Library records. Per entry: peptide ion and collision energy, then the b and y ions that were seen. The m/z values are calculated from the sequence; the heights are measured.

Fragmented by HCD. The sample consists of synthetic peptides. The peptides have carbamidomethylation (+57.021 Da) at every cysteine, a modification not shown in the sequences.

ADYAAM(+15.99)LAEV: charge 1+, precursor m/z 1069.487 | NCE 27
247.129 3 y2
318.166 3 y3
350.135 22 b3
421.172 31 b4
431.250 4 y4
492.209 48 b5
578.285 16 y5
639.244 100 b6
649.323 5 y6
752.328 76 b7
823.365 45 b8
883.423 2 y8
952.408 19 b9

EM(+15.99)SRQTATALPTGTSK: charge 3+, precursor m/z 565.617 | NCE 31
147.113 2 y1
234.145 2 y2
295.661 23 y6(2+)
335.193 2 y3
352.203 3 y7(2+)
375.166 4 b6(2+)
392.214 7 y4
410.685 4 b7(2+)
461.208 6 b8(2+)
493.262 8 y5
496.727 3 b9(2+)
590.314 100 y6
648.277 1 b5
703.398 15 y7
709.884 5 y14(2+)
749.325 2 b6
774.436 11 y8
820.362 6 b7
875.483 14 y9
921.409 2 b8
946.520 2 y10
992.447 16 b9
1105.531 3 b10

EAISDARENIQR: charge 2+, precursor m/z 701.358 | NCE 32
175.119 31 y1
201.087 15 b2
443.746 100 y7(2+)
530.305 8 y4
636.836 23 y11(2+)
659.347 8 y5

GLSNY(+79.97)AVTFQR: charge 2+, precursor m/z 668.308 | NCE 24
171.113 12 b2
175.119 9 y1
258.145 8 b3
303.178 13 y2
372.188 2 b4
450.246 26 y3
539.740 22 y8(2+)
551.294 81 y4
583.255 100 y9(2+)
615.217 24 b5
639.798 4 y10(2+)
650.362 25 y5
686.255 6 b6
721.399 40 y6
785.323 12 b7
886.371 5 b8
964.429 24 y7
1033.439 2 b9
1078.472 14 y8
1165.504 18 y9

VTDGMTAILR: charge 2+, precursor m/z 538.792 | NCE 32
175.119 9 y1
201.123 17 b2
288.203 3 y2
316.150 3 b3
401.287 2 y3
472.324 4 y4
573.372 14 y5
704.412 4 y6
761.434 25 y7
876.461 100 y8

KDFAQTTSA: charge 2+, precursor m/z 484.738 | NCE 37
177.087 100 y2
244.129 22 b2
278.135 5 y3
295.650 5 b5(2+)
346.174 2 b6(2+)
379.182 7 y4
391.198 18 b3
462.235 35 b4
590.293 23 b5
691.341 9 b6
792.389 5 b7

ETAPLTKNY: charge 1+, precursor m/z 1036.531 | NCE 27
296.124 6 y2
399.187 6 b4
424.219 30 y3
512.271 9 b5
525.267 31 y4
613.319 19 b6
735.404 100 y6
741.414 13 b7
806.441 18 y7
855.457 25 b8

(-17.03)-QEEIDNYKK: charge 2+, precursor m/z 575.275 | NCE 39
147.113 40 y1
241.082 100 b2
275.208 62 y2
276.661 2 y4(2+)
334.174 4 y5(2+)
370.124 39 b3
390.716 6 y6(2+)
438.271 25 y3
483.209 6 b4
552.314 32 y4
598.235 2 b5
667.341 68 y5
780.425 21 y6
875.342 1 b7
909.468 7 y7

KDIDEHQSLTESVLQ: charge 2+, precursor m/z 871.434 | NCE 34
147.076 100 y1
244.129 14 b2
260.160 63 y2
357.213 5 b3
433.704 7 b7(2+)
472.240 10 b4
477.220 18 b8(2+)
533.762 13 b9(2+)
584.286 14 b10(2+)
601.283 4 b5
648.807 18 b11(2+)
692.323 33 b12(2+)
738.342 19 b6
741.857 6 b13(2+)
866.400 16 b7
953.432 10 b8
1066.516 16 b9
1167.564 5 b10
1296.607 6 b11
1383.639 4 b12
1482.707 4 b13

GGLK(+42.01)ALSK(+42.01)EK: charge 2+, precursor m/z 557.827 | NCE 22
147.113 11 y1
228.134 10 b3
276.155 9 y2
398.240 45 b4
444.263 42 y7(2+)
446.261 13 y3
469.277 32 b5
500.806 30 y8(2+)
529.316 4 y9(2+)
533.293 53 y4
582.361 30 b6
646.377 49 y5
669.393 7 b7
717.414 100 y6
839.499 4 b8
887.520 23 y7
968.541 10 b9

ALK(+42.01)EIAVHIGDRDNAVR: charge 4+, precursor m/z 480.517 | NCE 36
175.119 33 y1
185.128 20 b2
274.187 1 y2
345.224 2 y3
355.234 11 b3
365.701 15 y6(2+)
384.867 33 y10(3+)
417.890 7 y11(3+)
441.569 10 y12(3+)
451.726 47 y8(2+)
459.267 27 y4
479.264 7 y13(3+)
484.277 9 b4
508.268 67 y9(2+)
522.278 3 y14(3+)
574.294 8 y5
576.797 88 y10(2+)
578.980 6 y15(3+)
597.361 3 b5
626.331 45 y11(2+)
661.850 100 y12(2+)
718.392 85 y13(2+)
730.395 8 y6
782.913 49 y14(2+)
787.918 3 b14(2+)
867.966 4 y15(2+)
902.444 1 y8